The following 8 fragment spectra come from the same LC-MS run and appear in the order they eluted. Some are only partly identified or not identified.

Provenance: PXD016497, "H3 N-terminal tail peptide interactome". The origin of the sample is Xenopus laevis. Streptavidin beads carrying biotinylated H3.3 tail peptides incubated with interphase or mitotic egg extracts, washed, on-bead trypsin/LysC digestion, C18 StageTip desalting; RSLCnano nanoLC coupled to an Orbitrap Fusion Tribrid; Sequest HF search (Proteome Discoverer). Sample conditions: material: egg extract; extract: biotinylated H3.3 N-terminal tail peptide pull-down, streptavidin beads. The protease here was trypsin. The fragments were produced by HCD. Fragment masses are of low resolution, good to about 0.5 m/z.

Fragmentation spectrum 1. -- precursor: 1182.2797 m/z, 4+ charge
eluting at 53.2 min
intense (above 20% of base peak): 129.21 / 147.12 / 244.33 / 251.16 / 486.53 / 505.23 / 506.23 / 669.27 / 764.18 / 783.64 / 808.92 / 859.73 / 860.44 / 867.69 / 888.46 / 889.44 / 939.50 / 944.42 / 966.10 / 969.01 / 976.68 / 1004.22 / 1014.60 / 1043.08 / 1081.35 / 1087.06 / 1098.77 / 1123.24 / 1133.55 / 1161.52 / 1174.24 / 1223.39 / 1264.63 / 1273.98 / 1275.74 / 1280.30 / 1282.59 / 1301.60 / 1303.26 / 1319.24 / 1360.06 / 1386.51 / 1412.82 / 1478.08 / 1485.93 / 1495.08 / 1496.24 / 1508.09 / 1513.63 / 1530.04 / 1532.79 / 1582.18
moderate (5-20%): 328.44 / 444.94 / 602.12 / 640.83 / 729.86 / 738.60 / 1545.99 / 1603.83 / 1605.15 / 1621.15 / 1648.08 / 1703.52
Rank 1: AKPVKQDQYEENNEEEMEEEEKEQEEALESNTPTANPFNK via the M+1 peak
Confidence in the match: 0.60
Could also be: -
Identified fragments: y(1)-H2O at 129.21, y(1) at 147.12, y(8)(2+) at 444.94, y(4) at 505.23, b(21)(3+) at 860.44, y(8) at 888.46, y(8)+i at 889.44, b(27)(3+) at 1098.77, y(31)(3+) at 1223.39, b(32)(3+) at 1280.30, y(12)-H2O at 1301.60, y(28)(2+) at 1648.08, b(28)(2+) at 1703.52

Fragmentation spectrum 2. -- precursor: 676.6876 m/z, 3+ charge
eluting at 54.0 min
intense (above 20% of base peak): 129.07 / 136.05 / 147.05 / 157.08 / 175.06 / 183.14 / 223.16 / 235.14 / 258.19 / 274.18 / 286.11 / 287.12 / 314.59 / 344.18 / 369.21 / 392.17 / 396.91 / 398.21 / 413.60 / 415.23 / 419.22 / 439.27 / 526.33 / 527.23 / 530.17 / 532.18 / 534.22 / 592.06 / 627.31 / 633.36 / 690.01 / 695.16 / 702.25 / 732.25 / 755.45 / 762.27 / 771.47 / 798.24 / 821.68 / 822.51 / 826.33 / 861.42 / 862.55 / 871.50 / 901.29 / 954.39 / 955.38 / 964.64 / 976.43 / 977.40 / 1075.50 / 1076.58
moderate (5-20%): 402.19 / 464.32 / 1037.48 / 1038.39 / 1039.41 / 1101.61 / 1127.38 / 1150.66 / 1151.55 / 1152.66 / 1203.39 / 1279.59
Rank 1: VGEVTYVELFKDAEGKSR via the M+1 peak
Confidence in the match: 0.99
Could also be: -
Modifications: none; Explained intensity: 28%; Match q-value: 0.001
Identified fragments: a(2) at 129.07, immonium Y at 136.05, b(2) at 157.08, y(1) at 175.06, a(3) at 258.19, b(3) at 286.11, b(8)(2+) at 439.27, b(11)(2+) at 633.36, y(12)(2+) at 690.01, y(7) at 762.27, y(13)(2+) at 771.47, y(15)(2+) at 871.50, y(17)(2+) at 964.64, y(9) at 1037.48, y(10) at 1150.66, y(11) at 1279.59

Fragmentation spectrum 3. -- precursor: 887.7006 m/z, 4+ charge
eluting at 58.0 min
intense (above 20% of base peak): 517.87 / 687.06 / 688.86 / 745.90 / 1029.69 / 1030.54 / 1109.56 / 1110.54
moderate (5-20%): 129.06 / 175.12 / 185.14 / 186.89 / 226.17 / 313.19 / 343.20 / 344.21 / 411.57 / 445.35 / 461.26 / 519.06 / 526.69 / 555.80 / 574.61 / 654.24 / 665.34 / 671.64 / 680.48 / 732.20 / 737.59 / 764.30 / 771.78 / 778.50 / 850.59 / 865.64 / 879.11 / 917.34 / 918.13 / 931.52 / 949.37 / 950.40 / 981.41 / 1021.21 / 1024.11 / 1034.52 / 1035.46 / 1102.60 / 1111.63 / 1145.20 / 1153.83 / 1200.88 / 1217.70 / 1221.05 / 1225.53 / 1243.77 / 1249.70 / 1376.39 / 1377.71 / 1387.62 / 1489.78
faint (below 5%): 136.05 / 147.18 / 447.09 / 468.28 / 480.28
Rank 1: KPGYHAPVALLNDIPQSTEQYDPFAEHRPQK via the M+1 peak
Confidence in the match: 0.98
Could also be: -
Modifications: none; Explained intensity: 46%; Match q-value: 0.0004
Identified fragments: y(1)-H2O at 129.06, immonium Y at 136.05, y(1) at 147.18, b(2) at 226.17, b(9)(2+) at 461.26, b(10)(2+) at 517.87, b(11)(2+) at 574.61, b(6) at 654.24, y(5) at 665.34, b(13)(2+) at 688.86, b(14)(2+) at 745.90, b(8) at 850.59, y(7) at 865.64, y(15)(2+) at 917.34, y(17)(2+) at 1029.69, b(10) or y(27)(3+) at 1034.52, y(9) at 1109.56, y(20)(2+) at 1200.88, b(12)-H2O at 1243.77, y(11) at 1387.62, b(14) at 1489.78

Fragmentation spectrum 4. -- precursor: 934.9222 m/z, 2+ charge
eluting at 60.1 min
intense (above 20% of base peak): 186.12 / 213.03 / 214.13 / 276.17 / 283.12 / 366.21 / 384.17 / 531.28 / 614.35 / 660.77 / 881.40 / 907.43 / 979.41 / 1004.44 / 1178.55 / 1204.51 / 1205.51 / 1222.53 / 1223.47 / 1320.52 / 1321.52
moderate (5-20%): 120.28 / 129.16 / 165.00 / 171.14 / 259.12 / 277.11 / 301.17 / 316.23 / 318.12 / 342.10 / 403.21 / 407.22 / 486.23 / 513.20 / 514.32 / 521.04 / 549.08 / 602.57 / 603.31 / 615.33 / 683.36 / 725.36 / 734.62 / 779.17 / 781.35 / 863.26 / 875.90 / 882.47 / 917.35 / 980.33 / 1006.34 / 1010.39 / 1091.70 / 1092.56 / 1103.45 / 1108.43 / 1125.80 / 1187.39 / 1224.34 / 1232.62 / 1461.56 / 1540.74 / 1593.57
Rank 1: NVSTFPDEPTS(+79.97)PLQEK
Confidence in the match: 0.98
Could also be: -
Modifications: phosphorylation on S11; Error: +3.1 ppm; Explained intensity: 59%; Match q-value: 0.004
Identified fragments: y(1)-H2O at 129.16, a(2) at 186.12, b(2) at 214.13, y(2)-NH3 at 259.12, y(2) at 276.17, b(3)-H2O at 283.12, b(3) at 301.17, b(4)-H2O at 384.17, b(5)-H2O at 531.28, y(5) at 614.35, y(5)+i at 615.33, y(11)(2+) at 660.77, y(6)-H3PO4 at 683.36, y(6) at 781.35, y(8)-H3PO4 at 881.40, y(8) at 979.41, y(8)+i at 980.33, y(9) at 1108.43, y(11)-H3PO4 at 1222.53, y(10) at 1223.47, y(10)+i at 1224.34, y(11) at 1320.52, y(11)+i at 1321.52, b(14) at 1593.57

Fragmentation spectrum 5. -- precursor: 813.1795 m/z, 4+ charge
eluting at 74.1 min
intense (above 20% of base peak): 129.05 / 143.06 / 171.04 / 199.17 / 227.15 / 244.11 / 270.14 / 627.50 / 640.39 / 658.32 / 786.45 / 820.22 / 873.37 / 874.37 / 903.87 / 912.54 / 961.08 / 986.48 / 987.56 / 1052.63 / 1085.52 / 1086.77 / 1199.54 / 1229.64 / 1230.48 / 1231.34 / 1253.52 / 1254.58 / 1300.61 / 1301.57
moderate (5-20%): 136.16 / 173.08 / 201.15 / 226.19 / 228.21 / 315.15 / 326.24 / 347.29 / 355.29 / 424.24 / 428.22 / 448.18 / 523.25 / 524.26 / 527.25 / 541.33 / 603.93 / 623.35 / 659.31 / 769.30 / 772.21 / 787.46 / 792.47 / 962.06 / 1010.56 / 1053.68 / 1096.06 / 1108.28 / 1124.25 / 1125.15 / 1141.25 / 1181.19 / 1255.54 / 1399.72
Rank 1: GIVVTAYSPLGSPDRPWAKPEDPSLLEEPK via the M+1 peak
Confidence in the match: 0.90
Could also be: -
Modifications: none; Explained intensity: 32%; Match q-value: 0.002
Identified fragments: y(1)-H2O at 129.05, immonium Y at 136.16, a(2) at 143.06, b(2) at 171.04, y(2)-H2O at 226.19, y(2) at 244.11, b(3) at 270.14, b(6)-H2O at 523.25, b(6) at 541.33, y(11)(2+) at 627.50, y(22)(3+) or y(14)(2+) at 820.22, y(8) at 912.54, y(26)(3+) at 961.08, y(18)(2+) at 1052.63, y(19)(2+) at 1096.06, y(21)(2+) at 1181.19, y(22)(2+) at 1229.64, y(11) at 1253.52, y(11)+i at 1254.58

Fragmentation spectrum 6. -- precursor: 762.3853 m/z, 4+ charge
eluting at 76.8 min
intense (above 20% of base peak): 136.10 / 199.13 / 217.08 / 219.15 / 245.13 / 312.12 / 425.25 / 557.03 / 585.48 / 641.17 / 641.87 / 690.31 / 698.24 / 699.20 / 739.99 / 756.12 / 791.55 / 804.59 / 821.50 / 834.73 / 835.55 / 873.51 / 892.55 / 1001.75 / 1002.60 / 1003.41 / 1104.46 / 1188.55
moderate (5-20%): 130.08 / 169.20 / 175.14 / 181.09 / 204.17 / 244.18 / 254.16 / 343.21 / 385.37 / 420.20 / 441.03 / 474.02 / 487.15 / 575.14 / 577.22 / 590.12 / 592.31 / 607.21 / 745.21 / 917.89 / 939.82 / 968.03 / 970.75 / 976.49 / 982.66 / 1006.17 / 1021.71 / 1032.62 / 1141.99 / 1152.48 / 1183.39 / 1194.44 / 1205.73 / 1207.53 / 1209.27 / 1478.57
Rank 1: MLPTIIADNAGYDSADLVSQLRAAHSEGK via the M+3 peak
Confidence in the match: 0.95
Could also be: MLPTIIADN(+0.98)AGYDSADLVSQLRAAHSEGK via the M+2 peak (confidence 0.05)
A deamidated peptide is hard to tell from a heavier isotope of the unmodified one.
Modifications: none; Explained intensity: 40%; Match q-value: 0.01
Identified fragments (best match): immonium Y at 136.10, y(2) at 204.17, a(2) at 217.08, b(2) at 245.13, y(4) at 420.20, b(4)-H2O at 425.25, y(5) or y(16)(3+) at 557.03, y(11)(2+) at 592.31, y(12)(2+) at 641.87, y(13)(2+) at 698.24, y(14)(2+) at 756.12, y(15)(2+) at 791.55, y(16)(2+) at 834.73, y(17)(2+) at 892.55, y(19)(2+) at 1002.60, y(22)(2+) at 1152.48, y(11) at 1183.39, y(23)(2+) at 1188.55

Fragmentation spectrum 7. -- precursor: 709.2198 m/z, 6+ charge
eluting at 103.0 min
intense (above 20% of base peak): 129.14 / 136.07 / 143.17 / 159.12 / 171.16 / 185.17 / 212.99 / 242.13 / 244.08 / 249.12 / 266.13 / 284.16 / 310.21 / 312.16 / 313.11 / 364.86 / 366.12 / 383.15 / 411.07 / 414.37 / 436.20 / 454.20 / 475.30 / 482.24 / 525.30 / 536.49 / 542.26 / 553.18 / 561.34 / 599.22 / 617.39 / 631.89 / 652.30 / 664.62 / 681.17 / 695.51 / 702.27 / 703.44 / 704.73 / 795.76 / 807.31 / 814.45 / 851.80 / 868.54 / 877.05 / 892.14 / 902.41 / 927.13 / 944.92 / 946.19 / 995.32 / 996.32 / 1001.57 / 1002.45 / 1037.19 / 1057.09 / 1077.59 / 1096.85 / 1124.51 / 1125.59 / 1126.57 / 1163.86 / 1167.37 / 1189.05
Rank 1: VAAPDVVVPTLDTVRHEALLYTWLAEHKPLVLCGPPGSGK via the M+1 peak
Confidence in the match: 0.90
Could also be: -
Modifications: none; Explained intensity: 23%; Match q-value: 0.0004
Identified fragments: immonium Y at 136.07, immonium W at 159.12, b(3) at 242.13, b(5)-H2O at 436.20, b(5) at 454.20, y(6) at 542.26, b(6) at 553.18, y(7) at 599.22, b(7) at 652.30, y(8) at 702.27, y(12) at 1124.51, y(12)+i at 1125.59

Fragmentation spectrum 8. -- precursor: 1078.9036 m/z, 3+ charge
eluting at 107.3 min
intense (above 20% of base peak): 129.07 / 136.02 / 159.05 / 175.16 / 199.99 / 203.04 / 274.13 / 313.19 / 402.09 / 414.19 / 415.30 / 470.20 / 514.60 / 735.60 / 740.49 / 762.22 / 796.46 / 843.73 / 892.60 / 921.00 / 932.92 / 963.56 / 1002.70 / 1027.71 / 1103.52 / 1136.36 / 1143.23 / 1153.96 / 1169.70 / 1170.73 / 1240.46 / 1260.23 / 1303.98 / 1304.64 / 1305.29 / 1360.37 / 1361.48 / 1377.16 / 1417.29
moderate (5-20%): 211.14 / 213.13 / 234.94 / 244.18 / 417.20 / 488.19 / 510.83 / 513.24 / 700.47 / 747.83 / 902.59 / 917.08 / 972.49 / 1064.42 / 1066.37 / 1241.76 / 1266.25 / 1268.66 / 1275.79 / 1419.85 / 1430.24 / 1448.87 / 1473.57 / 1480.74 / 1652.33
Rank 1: MAAQIIGNMYSLTDQKDLAPYLPSVVPGLK via the M+1 peak
Confidence in the match: 0.85
Could also be: -
Modifications: none; Explained intensity: 40%; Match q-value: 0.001
Identified fragments: y(1)-H2O at 129.07, immonium Y at 136.02, y(3)(2+) at 159.05, a(2) at 175.16, b(2) at 203.04, b(3) at 274.13, b(4) at 402.09, y(4) at 414.19, y(4)+i at 415.30, y(5) at 513.24, y(8) at 796.46, y(9)-NH3 at 892.60, y(17)(2+) at 921.00, y(19)(2+) at 1027.71, b(21)-H2O(2+) at 1153.96, y(11) at 1169.70, y(23)-H2O(2+) at 1266.25, y(24)(2+) at 1303.98, y(25)(2+) at 1360.37, y(27)(2+) at 1480.74